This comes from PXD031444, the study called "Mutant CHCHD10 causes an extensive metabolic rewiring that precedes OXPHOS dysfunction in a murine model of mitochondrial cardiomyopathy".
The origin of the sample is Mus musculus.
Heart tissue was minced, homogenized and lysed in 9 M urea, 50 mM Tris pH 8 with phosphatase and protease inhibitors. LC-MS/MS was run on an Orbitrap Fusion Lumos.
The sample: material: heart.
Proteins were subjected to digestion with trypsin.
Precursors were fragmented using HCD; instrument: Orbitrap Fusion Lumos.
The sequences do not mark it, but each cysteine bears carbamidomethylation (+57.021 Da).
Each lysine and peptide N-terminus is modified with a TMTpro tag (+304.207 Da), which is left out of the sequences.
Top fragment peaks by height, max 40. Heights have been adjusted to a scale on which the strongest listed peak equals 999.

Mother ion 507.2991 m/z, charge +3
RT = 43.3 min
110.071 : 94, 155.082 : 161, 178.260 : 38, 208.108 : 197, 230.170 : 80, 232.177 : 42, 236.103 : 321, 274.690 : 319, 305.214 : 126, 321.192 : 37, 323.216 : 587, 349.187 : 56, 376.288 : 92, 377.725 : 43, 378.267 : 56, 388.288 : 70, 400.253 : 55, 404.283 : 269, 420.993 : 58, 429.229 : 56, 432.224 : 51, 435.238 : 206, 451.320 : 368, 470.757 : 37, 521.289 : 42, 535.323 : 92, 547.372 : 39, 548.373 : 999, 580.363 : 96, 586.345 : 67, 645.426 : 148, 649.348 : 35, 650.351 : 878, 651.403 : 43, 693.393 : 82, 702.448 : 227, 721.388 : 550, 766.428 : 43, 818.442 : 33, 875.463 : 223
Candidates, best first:
* VMDAPGPPK - 99%
Theoretical neutral mass: 1518.8725 Da; Error: +1.9 ppm; Matched intensity: 75%; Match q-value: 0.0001; Source protein: Titin (Ttn, A2ASS6); Location: 17697-17705; Precursor neutral mass: 1518.875 Da; Order not shown by the fragments: none
Assignments: {"internal PG": 155.082, "y2 2+": 274.690, "cleaved tag": 305.214, "y3 2+": 323.216, "internal PGPP": 349.187, "a1": 376.288, "y5 2+": 400.253, "b1": 404.283, "y1": 451.320, "b2": 535.323, "y2": 548.373, "y3": 645.426, "b3": 650.351, "a4": 693.393, "y4": 702.448, "b4": 721.388, "b5": 818.442, "b6": 875.463}